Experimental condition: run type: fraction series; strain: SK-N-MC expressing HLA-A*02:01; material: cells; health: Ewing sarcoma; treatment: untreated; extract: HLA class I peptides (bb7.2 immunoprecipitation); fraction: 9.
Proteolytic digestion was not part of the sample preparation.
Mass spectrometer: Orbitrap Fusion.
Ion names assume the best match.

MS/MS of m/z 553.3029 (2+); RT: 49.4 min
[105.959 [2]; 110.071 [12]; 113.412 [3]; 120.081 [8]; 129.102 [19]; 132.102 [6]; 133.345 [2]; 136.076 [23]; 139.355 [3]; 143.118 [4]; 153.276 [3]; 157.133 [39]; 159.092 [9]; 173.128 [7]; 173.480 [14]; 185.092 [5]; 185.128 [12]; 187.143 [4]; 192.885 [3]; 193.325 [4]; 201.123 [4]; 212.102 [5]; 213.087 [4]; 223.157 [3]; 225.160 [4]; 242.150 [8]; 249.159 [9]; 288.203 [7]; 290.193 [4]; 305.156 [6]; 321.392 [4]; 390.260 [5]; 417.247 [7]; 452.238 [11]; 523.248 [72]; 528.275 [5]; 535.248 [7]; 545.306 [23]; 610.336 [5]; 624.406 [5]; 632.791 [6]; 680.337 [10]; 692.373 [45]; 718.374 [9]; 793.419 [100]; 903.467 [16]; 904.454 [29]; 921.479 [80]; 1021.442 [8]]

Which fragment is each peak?
120.081 = immonium F | 132.102 = y1 | 157.133 = a2 | 185.128 = b2 | 242.150 = internal-LQ | 288.203 = y2 | 417.247 = y3 | 452.238 = y7-H2O^2 | 528.275 = y4-NH3 | 545.306 = y4 | 692.373 = y5 | 793.419 = y6 | 903.467 = y7-H2O | 904.454 = y7-NH3 | 921.479 = y7

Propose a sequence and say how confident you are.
{"ALQTFQERL": 0.99}